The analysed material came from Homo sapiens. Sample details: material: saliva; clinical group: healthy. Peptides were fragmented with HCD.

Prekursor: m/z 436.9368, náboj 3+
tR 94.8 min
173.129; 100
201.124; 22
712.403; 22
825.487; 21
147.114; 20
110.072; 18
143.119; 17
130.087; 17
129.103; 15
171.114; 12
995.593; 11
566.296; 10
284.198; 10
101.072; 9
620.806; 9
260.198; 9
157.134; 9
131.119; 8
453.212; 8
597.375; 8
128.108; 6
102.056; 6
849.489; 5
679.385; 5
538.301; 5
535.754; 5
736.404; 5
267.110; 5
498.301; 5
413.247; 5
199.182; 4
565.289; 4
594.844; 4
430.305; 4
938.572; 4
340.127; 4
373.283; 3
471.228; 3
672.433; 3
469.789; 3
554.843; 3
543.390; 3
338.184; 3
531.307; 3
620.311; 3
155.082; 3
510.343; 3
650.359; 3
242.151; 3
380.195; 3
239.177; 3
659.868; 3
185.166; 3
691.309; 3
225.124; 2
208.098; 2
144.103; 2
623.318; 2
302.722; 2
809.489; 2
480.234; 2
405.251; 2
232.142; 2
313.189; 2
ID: TVLGLLDSHLIK (firm)
PTMs: none | Calculated mass: 1307.7813 Da | Matched intensity: 68% | Backbone bonds with an ion: 10 of 11 | Species: Homo sapiens | Precursor neutral mass: 1307.789 Da | Order taken from the database: T1-V2
Fragment assignments:
H immonium	110.07
y1-H2O	129.10
y1-NH3	130.09
int. LG-CO	143.12
y1	147.11
int. LG	171.11
a2	173.13
b2	201.12
y2	260.20
int. LGL	284.20
int. SHL	338.18
int. DSH	340.13
y3	373.28
y7(2+)	413.25
int. LDSH	453.21
y8(2+)	469.79
y9(2+)	498.30
y4	510.34
y10(2+)	554.84
y5	597.38
y6	712.40
y7	825.49
y8	938.57
y9	995.59